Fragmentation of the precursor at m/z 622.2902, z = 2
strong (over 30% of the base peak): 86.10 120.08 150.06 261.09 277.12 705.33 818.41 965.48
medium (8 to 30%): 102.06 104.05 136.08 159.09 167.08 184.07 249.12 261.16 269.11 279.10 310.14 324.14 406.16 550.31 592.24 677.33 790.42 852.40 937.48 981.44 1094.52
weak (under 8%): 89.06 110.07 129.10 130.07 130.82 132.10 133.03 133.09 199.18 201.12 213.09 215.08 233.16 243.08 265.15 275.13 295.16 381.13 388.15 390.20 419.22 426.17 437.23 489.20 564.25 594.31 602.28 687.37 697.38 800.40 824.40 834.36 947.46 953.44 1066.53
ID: MHHWLLFEM
Match probability: 99%
Monoisotopic mass: 1242.5678 Da
Error: -1.6 ppm
Matched intensity: 78%
Backbone bonds with an ion: 7 of 8
Protein match: HLA class II histocompatibility antigen gamma chain (CD74, P04233)
Residues: 185-193
Protein's organism: Homo sapiens
Neutral mass: 1242.566 Da
Fragment annotation: 86.10: imm. L/I, 102.06: imm. E, 104.05: imm. M, 110.07: imm. H, 120.08: imm. F, 150.06: y1, 159.09: imm. W, 233.16: int LF-CO, 249.12: int FE-CO, 261.09: y2-H2O, 261.16: int LF, 269.11: b2, 275.13: int HH, 277.12: int FE, 279.10: y2, 324.14: int HW, 388.15: b3-H2O, 390.20: int LFE, 406.16: b3, 426.17: y3, 437.23: int HWL, 550.31: int HWLL, 564.25: a4, 592.24: b4, 677.33: a5, 705.33: b5, 790.42: a6, 800.40: b6-H2O, 818.41: b6, 937.48: a7, 965.48: b7, 1066.53: a8, 1094.52: b8

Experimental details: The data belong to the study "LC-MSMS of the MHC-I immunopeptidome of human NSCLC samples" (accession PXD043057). Sampled organism(s): Homo sapiens. The analysis was done without digesting the sample with a protease. Recorded on orbitrap.